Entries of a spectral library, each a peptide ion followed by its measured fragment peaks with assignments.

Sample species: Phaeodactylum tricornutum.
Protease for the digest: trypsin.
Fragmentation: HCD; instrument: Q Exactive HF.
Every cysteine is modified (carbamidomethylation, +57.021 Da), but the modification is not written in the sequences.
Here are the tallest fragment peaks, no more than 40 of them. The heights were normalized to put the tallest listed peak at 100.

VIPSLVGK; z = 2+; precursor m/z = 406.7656
101.060 14
110.071 22
111.081 13
115.076 18
120.081 100
123.080 50
125.060 15
129.102 90 y1-H2O
130.086 52 y1-NH3
136.075 24
139.075 21
147.113 76 y1
167.083 16
169.086 61
169.967 16
175.119 25
181.084 13
183.102 13
183.149 15
185.166 90 a2
201.122 16
204.133 16 y2
210.457 17
210.477 20
211.144 31
213.158 19 b2
214.084 13
233.165 15
244.165 63
280.165 29 IPS-H2O internal
294.181 21
298.175 20 IPS internal
302.198 19
402.242 21
416.288 20 y4
501.314 19
503.322 16 y5
573.332 16
600.368 59 y6
707.504 12
Match probability: 99%

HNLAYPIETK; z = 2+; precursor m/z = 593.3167
102.056 5 immonium E
110.072 100 immonium H
120.081 8
127.087 5
129.102 35 y1-H2O
130.086 24 y1-NH3
136.075 19 immonium Y
143.118 6
147.113 28 y1
175.119 21
183.149 6 PI-CO internal
187.070 4
207.089 7
211.144 6 PI internal
226.118 4
228.133 7 NL internal
235.083 4 b2-NH3
239.095 7
244.165 4
248.160 26 y2
252.110 31 b2
283.183 4
285.010 26
299.063 9
299.170 8 NLA internal
302.190 16
303.021 4
340.186 7 PIE internal
347.182 9 b3-H2O
351.856 4
355.070 19
356.065 6
359.191 19 y3-H2O
436.229 15 b4
534.286 5
587.342 19 y5
599.294 24 b5
750.390 5
827.152 4
Match probability: 99%